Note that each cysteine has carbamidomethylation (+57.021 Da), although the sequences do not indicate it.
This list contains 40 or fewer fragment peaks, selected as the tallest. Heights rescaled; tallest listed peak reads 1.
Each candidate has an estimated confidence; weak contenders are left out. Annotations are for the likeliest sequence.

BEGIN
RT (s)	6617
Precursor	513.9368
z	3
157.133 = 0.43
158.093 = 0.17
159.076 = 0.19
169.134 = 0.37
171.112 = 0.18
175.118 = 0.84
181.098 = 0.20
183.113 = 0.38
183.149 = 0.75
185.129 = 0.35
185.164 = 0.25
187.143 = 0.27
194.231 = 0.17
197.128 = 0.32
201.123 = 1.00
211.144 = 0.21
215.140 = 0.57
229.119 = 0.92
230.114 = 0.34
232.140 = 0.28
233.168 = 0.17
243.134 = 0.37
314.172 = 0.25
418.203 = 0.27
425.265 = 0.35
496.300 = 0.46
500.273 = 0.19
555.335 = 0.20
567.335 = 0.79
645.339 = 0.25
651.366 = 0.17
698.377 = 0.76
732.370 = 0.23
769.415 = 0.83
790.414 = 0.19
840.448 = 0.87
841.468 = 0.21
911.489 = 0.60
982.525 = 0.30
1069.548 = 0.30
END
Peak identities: {"a2": 201.123, "b2": 229.119, "y8": 840.448, "y1": 175.118, "y7": 769.415, "y5": 567.335, "y6": 698.377, "y9": 911.489, "internal-LE-28": 215.140, "y4": 496.300, "internal-AL-28": 157.133, "internal-LE": 243.134, "internal-AL": 185.129, "y3": 425.265, "internal-SAA": 230.114, "y10": 982.525, "y11": 1069.548, "internal-SA": 159.076, "y1-17": 158.093}
Rank 1: LDLESAAAAMAALHR
Estimated confidence: secure
Other possibilities: n/a
PTMs: none | Explained intensity: 65% | Backbone bonds with an ion: 11 of 14 | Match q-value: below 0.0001 | From protein: Transcriptional regulator, GntR-family (Rmet_1789, Q1LMF8) | Precursor neutral mass: 1538.789 Da | Order not fixed by the main ion series: L1-D2, L3-E4, L13-H14

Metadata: Source organism: Cupriavidus metallidurans CH34. Sample conditions: medium: Tris-buffered mineral salt medium with sodium gluconate. enzyme=trypsin. Spectra were acquired by HCD fragmentation; the instrument was Orbitrap Exploris 480.